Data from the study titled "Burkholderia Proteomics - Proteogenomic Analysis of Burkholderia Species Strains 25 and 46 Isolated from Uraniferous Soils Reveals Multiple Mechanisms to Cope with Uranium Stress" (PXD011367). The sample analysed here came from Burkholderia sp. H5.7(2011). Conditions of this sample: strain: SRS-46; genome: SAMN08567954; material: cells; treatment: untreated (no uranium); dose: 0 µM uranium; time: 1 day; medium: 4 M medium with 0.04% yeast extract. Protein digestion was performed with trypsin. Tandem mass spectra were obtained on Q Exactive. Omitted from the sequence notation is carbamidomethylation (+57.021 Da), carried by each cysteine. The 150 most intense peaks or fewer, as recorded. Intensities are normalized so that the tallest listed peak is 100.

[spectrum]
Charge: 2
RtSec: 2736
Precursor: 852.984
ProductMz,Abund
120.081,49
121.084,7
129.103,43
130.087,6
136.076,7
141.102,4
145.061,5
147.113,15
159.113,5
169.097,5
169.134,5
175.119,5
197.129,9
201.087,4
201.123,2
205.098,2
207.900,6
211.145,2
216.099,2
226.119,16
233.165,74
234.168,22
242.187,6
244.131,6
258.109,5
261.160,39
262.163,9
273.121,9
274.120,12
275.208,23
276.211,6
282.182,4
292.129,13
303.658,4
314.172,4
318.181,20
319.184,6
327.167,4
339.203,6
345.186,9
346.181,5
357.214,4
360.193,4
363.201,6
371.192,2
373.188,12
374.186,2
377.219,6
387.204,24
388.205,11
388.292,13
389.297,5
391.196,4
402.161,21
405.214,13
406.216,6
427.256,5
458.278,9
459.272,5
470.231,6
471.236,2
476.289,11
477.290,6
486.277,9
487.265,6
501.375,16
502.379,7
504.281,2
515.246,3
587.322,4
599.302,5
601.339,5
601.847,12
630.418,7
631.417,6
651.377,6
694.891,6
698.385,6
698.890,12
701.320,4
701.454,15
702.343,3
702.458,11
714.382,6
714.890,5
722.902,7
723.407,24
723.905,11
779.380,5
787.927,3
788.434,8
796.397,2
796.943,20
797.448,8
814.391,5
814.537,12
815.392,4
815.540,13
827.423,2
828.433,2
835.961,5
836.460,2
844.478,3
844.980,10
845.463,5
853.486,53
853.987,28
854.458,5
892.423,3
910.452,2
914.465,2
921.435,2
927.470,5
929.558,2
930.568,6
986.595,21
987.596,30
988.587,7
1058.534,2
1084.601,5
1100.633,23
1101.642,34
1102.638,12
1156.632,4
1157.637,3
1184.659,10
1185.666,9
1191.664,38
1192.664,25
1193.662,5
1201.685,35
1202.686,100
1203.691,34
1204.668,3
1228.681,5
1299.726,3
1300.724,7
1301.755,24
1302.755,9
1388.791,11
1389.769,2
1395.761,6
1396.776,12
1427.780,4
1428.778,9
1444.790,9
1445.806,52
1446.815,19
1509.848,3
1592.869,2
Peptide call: no peptide assigned
Measured neutral mass: 1703.953 Da